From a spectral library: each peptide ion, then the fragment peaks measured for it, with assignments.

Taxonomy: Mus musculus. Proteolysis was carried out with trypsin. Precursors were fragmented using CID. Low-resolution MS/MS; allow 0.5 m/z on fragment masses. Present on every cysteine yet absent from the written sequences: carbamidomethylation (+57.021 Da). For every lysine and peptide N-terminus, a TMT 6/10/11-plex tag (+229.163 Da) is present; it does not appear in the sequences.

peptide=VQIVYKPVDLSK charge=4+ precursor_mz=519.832
281.15 [4]
282.14 [5]
285.91 [3]
288.87 [2]
311.01 [2]
312.27 [3]
321.54 [3]
335.35 [22] (b(4)^2+)
335.99 [15]
346.58 [4]
376.35 [15] (y(1))
377.43 [5] (y(1) isotope)
386.29 [3]
397.65 [58]
415.87 [4]
417.17 [7]
425.22 [3]
426.23 [2]
429.92 [4]
435.66 [7]
444.27 [21] (y(6)^2+)
444.98 [27]
453.56 [3]
457.31 [5] (b(2))
462.53 [2]
463.20 [29] (y(2))
464.25 [10] (y(2) isotope)
470.35 [14]
485.45 [2]
494.19 [4]
499.77 [3]
501.25 [8]
502.28 [2]
503.83 [18]
505.36 [2]
511.52 [9]
513.16 [3]
539.20 [19]
558.75 [3]
562.18 [3]
568.14 [35]
570.34 [17] (b(3))
571.35 [9] (b(3) isotope)
572.31 [2]
576.36 [2] (y(3))
595.86 [100] (b(6)^2+)
622.77 [3]
623.57 [7]
669.38 [6] (b(4))
670.29 [3]
691.37 [6] (y(4))
692.34 [5]
693.51 [5] (b(8)^2+)
694.31 [4]
695.94 [11]
704.97 [73]
750.81 [2]
751.63 [12]
754.71 [2]
808.03 [4]
869.49 [2]
887.47 [7] (y(6))
888.45 [9]
889.52 [2]
How sure: 0.99

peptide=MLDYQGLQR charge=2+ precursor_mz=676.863
230.21 [4]
361.18 [5] (b(1))
376.27 [99]
377.17 [6]
456.17 [3]
474.28 [4] (b(2))
475.28 [14]
547.37 [6]
588.44 [4]
589.26 [53] (b(3))
590.09 [3] (b(3) isotope)
602.40 [4]
604.20 [9]
620.36 [6]
623.17 [3]
624.30 [3]
634.17 [5]
640.55 [3]
641.71 [10]
643.73 [7]
644.77 [26]
646.45 [5]
650.33 [8]
652.31 [4]
653.15 [3]
654.71 [3]
655.81 [14]
657.01 [3]
659.08 [7]
660.07 [3]
660.67 [5]
661.57 [10]
662.25 [7]
663.64 [3]
664.95 [14]
666.04 [4]
666.80 [4]
667.99 [32] (p-H2O^2+)
669.32 [4]
670.89 [22]
707.17 [5]
719.35 [3]
750.65 [3]
752.13 [3]
764.28 [55] (y(6))
765.36 [7] (y(6) isotope)
806.30 [6]
822.29 [4]
878.18 [14]
879.30 [7]
880.30 [7]
936.10 [3]
937.38 [6] (b(6))
977.32 [100]
992.41 [8] (y(8))
995.94 [18]
1050.36 [6] (b(7))
1123.58 [4]
1178.58 [8] (b(8))
1194.47 [4]
1195.47 [6]
1196.41 [5]
1197.45 [3]
1198.52 [4]
How sure: 0.99

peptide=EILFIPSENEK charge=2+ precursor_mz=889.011
359.17 [8]
406.18 [12]
407.21 [6]
463.83 [11]
472.49 [18] (b(2))
516.30 [6]
541.93 [11]
544.21 [4]
551.04 [5]
569.20 [33]
570.26 [7]
585.36 [15] (b(3))
600.41 [45]
609.40 [8]
619.26 [6] (y(3))
650.83 [4]
659.99 [72]
664.80 [4]
673.89 [27]
724.47 [21]
732.37 [48] (b(4))
744.23 [7]
813.36 [5]
817.31 [6]
833.01 [12]
835.16 [5]
836.38 [7]
845.37 [63] (b(5))
846.49 [9] (b(5) isotope)
853.69 [7]
861.29 [5]
862.12 [4]
863.11 [8]
867.68 [10]
871.17 [9]
872.38 [5]
873.95 [6]
876.91 [11]
880.19 [13] (p-H2O^2+)
904.32 [5]
907.91 [5]
916.88 [5]
932.41 [100] (y(6))
944.36 [5]
967.34 [7]
1039.79 [53]
1045.61 [20] (y(7))
1048.69 [12]
1100.61 [5]
1129.86 [10]
1130.66 [15] (a(8))
1192.73 [17] (y(8))
1217.60 [17]
1218.89 [8]
1305.79 [12] (y(9))
1318.53 [12]
1319.67 [10]
1328.39 [5]
1346.40 [25]
1347.43 [19]
1348.70 [4]
1418.62 [7] (y(10))
1447.50 [14]
1448.47 [10]
How sure: 0.99

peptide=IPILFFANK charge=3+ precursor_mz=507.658
219.19 [1]
230.21 [4]
250.27 [4]
281.31 [3] (y(3)^2+)
313.27 [2]
330.35 [2]
333.13 [2]
334.11 [3]
346.25 [6]
354.71 [15] (y(4)^2+)
355.42 [1]
376.23 [12] (y(1))
377.16 [2] (y(1) isotope)
393.13 [1]
394.13 [1]
407.40 [24] (b(5)^2+)
419.80 [3]
428.15 [7] (y(5)^2+)
428.77 [3]
443.71 [4]
451.23 [1]
452.61 [1]
456.62 [1]
458.32 [1]
463.80 [1]
466.83 [3]
469.67 [1]
472.09 [2]
473.21 [10] (y(2)-NH3)
474.21 [2] (y(2)-NH3 isotope)
479.23 [2]
480.05 [1]
480.88 [100] (b(6)^2+)
483.94 [1]
486.14 [2]
487.26 [2]
489.19 [7]
490.18 [46] (y(2))
491.17 [10] (y(2) isotope)
492.14 [1]
493.03 [2]
493.81 [2]
496.09 [2]
498.68 [17]
500.65 [2]
501.69 [33] (p-H2O^3+)
516.37 [54] (b(7)^2+)
544.27 [9] (y(3)-NH3)
545.26 [1] (y(3)-NH3 isotope)
553.34 [1]
561.24 [23] (y(3))
562.38 [4] (y(3) isotope)
573.54 [8]
666.35 [12] (b(4))
667.37 [3] (b(4) isotope)
690.86 [1]
708.16 [5]
765.18 [2]
766.15 [3]
813.43 [33] (b(5))
814.50 [6] (b(5) isotope)
960.29 [2]
How sure: 0.99